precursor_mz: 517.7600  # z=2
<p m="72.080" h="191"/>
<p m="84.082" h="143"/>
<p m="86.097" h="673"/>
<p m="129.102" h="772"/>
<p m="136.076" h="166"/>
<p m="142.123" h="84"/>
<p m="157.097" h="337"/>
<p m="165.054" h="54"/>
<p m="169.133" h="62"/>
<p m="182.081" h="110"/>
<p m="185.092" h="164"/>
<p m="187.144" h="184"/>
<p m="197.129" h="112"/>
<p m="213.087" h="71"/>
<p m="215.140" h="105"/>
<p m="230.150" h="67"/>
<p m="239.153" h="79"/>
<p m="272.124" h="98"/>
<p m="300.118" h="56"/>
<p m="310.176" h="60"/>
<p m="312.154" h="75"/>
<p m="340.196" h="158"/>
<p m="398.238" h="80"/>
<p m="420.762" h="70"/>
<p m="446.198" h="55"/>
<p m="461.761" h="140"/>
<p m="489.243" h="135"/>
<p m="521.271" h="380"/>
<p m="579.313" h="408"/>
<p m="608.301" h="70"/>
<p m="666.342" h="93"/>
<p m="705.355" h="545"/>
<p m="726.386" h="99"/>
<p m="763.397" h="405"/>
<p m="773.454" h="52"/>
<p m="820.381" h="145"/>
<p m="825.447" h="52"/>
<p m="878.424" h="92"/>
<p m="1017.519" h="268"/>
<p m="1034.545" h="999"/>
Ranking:
- GVDPSPATKY (confident)
Elemental formula: C46H71N11O16
Calculated monoisotopic mass: 1033.5080 Da
Protein match: SNF-related serine/threonine-protein kinase (SNRK, Q9NRH2)
Location: 271-280
Organism: Homo sapiens
Neutral mass: 1033.505 Da
Identified fragments:
  182.081 y1
  310.176 y2
  579.313 y5
  666.342 y6
  763.397 y7
  878.424 y8
  157.097 b2
  272.124 b3
  129.102 a2
  300.118 internal DPS
  312.154 internal VDP
  398.238 internal PATK
  72.080 imm(V)
  84.082 imm(K-NH3)
  136.076 imm(Y)

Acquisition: Sampled organism(s): Homo sapiens. Sample conditions: extract: MHC class I immunoprecipitated peptides. The peptides were analyzed without enzymatic digestion. MS/MS acquired on orbitrap.